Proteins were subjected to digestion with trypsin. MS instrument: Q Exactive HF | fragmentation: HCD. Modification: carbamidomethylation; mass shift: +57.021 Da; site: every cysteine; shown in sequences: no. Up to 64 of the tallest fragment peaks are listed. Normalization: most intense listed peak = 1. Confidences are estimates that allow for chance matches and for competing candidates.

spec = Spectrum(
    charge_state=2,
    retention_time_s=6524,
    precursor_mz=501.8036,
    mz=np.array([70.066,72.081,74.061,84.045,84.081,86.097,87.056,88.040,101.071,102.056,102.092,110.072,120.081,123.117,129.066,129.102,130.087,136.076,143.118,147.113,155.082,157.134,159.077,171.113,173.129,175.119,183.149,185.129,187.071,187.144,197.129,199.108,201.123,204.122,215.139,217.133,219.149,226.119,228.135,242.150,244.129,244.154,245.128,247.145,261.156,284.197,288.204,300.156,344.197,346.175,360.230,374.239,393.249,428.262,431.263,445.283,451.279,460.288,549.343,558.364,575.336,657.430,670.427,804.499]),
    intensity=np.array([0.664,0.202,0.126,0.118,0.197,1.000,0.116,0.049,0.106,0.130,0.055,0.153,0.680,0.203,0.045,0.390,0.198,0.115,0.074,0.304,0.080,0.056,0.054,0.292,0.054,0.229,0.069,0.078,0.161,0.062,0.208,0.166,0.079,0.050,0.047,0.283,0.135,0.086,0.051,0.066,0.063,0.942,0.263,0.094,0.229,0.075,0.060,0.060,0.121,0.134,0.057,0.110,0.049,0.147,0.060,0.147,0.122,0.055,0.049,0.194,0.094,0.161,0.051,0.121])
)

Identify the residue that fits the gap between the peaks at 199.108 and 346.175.
Here the gap is 147.067, a match for phenylalanine (F) with its residue mass of 147.068.

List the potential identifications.
TPFVIALNK 0.99

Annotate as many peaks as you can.
70.07: imm(P), 72.08: imm(V), 74.06: a1+, 84.08: imm(K-NH3), 86.10: imm(L/I), 87.06: imm(N), 120.08: imm(F), 129.10: y1-H2O+, 130.09: y1-NH3+, 147.11: y1+, 157.13: internal IA-CO, 171.11: a2+, 185.13: internal IA, 199.11: b2+, 217.13: internal PF-CO, 219.15: internal FV-CO, 228.14: internal LN, 244.13: y2-NH3+, 245.13: internal PF, 247.15: internal FV, 261.16: y2+, 284.20: internal VIA, 344.20: internal PFV, 346.18: b3+, 360.23: internal FVI, 374.24: y3+, 431.26: internal FVIA, 451.28: y8++, 558.36: y5+, 657.43: y6+, 804.50: y7+